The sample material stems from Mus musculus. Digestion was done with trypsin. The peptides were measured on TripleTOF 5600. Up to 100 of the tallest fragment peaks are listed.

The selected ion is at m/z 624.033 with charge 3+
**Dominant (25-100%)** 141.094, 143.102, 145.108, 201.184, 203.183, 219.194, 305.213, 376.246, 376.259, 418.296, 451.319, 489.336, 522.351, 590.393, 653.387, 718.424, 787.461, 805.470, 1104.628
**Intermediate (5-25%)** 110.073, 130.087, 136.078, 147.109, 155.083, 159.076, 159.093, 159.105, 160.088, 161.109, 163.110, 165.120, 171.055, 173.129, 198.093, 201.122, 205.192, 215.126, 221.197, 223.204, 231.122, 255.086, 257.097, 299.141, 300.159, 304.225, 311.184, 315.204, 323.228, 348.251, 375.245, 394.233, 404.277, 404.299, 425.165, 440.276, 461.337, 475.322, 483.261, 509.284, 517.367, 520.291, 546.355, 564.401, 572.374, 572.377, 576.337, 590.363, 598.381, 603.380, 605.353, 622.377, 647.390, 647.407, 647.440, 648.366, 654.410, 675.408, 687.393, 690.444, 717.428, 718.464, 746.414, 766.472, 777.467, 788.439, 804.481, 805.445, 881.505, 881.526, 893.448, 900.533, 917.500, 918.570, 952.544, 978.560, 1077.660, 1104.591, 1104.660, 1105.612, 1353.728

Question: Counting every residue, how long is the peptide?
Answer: 13 residues in total.

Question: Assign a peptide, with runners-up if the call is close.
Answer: (itraq8)-AITGASLADIMAK(itraq8) - 99%

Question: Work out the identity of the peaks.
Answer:
451.319,y1
522.351,y2
653.387,y3
766.472,y4
881.505,y5
952.544,y6
376.246,b1
489.336,b2
590.393,b3
647.407,b4
805.470,b6
918.570,b7
1104.628,b9
572.374,b3-18
787.461,b6-18
900.533,b7-18
348.251,a1
461.337,a2
305.213,tag ion

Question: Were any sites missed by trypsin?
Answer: None present.